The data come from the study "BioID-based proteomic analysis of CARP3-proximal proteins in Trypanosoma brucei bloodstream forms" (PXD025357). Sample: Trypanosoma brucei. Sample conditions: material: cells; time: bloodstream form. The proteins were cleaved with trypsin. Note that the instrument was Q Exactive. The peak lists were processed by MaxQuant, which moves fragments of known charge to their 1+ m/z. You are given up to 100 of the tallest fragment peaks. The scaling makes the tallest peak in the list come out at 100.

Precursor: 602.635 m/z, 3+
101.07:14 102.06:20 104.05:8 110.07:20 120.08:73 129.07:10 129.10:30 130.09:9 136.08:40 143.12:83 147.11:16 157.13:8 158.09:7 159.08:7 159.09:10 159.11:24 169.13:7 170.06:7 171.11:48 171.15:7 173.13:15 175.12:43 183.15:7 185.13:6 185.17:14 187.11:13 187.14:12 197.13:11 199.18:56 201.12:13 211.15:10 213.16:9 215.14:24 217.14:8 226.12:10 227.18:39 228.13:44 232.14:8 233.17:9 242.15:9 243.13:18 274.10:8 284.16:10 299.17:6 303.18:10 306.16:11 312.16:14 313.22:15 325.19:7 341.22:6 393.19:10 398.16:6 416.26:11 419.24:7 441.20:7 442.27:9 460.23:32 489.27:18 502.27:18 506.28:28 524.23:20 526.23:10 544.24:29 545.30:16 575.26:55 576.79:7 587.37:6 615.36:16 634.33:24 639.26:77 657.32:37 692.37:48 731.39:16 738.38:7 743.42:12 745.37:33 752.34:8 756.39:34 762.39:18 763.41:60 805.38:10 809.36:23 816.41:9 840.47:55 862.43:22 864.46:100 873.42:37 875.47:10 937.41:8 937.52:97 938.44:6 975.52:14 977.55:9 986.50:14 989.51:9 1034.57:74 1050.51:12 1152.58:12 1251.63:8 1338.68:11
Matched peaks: {"639.26": "y5", "575.26": "y5-CH4SO", "175.12": "y1", "657.32": "b7", "873.42": "y9-CH4SO", "756.39": "b8", "745.37": "y7-CH4SO", "460.23": "y4-CH4SO", "544.24": "b6", "809.36": "y7", "524.23": "y4", "731.39": "y14++", "986.50": "y10-CH4SO", "101.07": "imm Q", "1050.51": "y10", "306.16": "y2", "526.23": "b6-H2O", "274.10": "b3", "104.05": "imm M", "937.41": "y9", "752.34": "y6", "158.09": "y1-NH3", "159.08": "b2", "738.38": "b8-H2O", "398.16": "b5-H2O"}
Candidate: TGDAAQIVIGAGIN(deam)M(ox)AMR 0.55; TGDAAQIVIGAGIN(deam)MAM(ox)R 0.40
The peaks do not settle the modification site.
Observed mass: 1804.883 Da